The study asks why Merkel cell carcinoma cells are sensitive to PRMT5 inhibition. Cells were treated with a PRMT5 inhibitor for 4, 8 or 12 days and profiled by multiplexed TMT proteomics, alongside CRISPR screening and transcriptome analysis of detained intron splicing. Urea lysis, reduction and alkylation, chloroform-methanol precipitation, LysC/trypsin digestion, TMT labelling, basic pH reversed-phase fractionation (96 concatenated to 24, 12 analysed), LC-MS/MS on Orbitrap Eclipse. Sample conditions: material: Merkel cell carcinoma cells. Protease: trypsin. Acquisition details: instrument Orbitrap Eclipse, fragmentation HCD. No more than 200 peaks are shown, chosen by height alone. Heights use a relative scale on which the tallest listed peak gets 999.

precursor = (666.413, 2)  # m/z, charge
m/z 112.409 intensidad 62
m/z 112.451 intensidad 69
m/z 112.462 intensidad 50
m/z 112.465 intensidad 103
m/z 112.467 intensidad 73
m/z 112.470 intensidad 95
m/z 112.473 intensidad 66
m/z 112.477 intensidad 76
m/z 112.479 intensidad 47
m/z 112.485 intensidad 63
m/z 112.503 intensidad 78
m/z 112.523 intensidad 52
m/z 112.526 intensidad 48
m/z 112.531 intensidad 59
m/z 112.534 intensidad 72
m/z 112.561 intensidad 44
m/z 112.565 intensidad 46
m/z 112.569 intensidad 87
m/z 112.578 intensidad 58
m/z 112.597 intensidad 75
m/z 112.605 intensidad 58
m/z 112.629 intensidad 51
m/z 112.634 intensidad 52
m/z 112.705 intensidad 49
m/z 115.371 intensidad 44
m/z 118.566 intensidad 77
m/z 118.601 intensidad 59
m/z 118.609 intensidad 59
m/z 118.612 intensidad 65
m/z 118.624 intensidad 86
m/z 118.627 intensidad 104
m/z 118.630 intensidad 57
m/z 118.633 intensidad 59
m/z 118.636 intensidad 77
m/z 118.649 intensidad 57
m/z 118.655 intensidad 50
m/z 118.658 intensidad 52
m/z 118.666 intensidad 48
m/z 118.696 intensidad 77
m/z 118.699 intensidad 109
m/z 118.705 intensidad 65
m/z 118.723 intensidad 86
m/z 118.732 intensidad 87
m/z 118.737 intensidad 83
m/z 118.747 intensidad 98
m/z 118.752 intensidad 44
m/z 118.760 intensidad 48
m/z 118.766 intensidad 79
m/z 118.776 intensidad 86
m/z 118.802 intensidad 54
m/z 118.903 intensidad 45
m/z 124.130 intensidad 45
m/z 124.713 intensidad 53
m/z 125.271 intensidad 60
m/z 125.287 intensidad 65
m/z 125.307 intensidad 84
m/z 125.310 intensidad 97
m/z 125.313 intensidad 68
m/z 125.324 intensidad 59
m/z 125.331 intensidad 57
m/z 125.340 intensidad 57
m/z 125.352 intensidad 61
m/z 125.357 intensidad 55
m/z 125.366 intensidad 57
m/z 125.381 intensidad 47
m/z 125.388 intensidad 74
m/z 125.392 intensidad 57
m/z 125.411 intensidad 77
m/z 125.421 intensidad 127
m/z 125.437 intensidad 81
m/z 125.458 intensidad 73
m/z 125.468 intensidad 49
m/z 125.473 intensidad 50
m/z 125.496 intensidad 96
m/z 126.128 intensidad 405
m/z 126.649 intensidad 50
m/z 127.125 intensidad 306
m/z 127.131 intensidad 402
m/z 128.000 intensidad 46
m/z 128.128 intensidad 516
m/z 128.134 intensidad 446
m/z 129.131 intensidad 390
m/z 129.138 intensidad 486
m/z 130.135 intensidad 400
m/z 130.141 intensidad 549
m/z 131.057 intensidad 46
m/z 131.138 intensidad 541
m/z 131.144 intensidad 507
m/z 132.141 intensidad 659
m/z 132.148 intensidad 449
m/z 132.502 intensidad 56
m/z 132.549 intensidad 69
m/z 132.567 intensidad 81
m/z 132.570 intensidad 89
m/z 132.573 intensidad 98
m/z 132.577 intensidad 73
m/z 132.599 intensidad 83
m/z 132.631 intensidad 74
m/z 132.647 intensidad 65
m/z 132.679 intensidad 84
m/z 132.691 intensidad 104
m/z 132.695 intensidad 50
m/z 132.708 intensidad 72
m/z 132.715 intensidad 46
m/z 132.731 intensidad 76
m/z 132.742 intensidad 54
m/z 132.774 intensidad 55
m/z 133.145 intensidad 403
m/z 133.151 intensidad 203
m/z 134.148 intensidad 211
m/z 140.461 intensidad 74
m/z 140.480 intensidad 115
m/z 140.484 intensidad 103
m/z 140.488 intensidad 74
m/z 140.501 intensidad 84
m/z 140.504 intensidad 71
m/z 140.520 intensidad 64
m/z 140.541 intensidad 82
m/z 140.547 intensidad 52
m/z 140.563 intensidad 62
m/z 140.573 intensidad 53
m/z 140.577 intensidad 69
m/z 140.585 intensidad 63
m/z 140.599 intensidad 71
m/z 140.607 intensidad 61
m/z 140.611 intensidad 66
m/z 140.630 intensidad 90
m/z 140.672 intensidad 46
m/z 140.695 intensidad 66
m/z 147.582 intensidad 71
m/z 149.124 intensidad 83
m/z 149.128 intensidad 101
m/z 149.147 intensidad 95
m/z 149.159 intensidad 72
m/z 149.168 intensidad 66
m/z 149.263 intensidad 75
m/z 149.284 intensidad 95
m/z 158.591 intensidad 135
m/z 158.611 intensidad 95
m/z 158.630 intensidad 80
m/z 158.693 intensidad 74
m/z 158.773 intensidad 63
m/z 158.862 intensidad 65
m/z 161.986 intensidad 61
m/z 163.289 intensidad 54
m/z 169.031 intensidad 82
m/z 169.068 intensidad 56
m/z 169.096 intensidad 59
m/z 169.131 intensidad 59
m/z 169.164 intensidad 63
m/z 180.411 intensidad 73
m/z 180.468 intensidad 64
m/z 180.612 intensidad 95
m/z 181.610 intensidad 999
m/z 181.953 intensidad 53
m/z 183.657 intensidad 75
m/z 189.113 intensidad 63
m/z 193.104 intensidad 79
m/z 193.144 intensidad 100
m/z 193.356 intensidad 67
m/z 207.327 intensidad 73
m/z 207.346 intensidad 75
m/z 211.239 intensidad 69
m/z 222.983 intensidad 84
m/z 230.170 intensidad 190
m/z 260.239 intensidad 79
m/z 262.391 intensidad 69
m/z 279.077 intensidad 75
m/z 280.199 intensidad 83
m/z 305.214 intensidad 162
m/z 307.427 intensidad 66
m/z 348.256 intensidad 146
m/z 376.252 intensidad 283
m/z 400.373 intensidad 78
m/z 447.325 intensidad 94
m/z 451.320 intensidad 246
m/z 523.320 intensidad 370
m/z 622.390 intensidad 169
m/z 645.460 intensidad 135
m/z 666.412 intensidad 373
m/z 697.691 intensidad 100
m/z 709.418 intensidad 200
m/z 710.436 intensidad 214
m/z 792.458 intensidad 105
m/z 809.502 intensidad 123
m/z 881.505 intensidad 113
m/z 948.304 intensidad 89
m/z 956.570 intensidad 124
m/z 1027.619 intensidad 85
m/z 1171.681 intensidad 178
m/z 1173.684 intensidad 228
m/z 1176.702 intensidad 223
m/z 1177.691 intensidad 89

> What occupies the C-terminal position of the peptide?
Lysine, symbol K.

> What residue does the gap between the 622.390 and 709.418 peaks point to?
Between the peaks lies a gap of 87.028, matching serine (S), for which the residue mass is 87.032.

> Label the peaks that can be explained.
451.320 -> y1 +K[TMTpro] | 710.436 -> y4 +STA | 809.502 -> y5 +V | 956.570 -> y6 +F | 376.252 -> b1 +[TMTpro]-A | 523.320 -> b2 +F | 622.390 -> b3 +V | 709.418 -> b4 +S | 881.505 -> b6 +TA | 792.458 -> b5-H2O | 348.256 -> a1 | 666.412 -> prec++ | 305.214 -> tag ion | 126.128 -> tag reporter | 127.125 -> tag reporter | 127.131 -> tag reporter | 128.128 -> tag reporter | 128.134 -> tag reporter | 129.131 -> tag reporter | 129.138 -> tag reporter | 130.135 -> tag reporter | 130.141 -> tag reporter | 131.138 -> tag reporter | 131.144 -> tag reporter | 132.141 -> tag reporter | 132.148 -> tag reporter | 133.145 -> tag reporter | 133.151 -> tag reporter | 134.148 -> tag reporter

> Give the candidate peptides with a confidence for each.
[TMTpro]-AFVSTAK[TMTpro]
Reliability: fairly confident, 95%

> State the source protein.
Tudor-interacting repair regulator protein (NUDT16L1, Q9BRJ7), residues 164 to 170.

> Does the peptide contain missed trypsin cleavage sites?
No site was missed.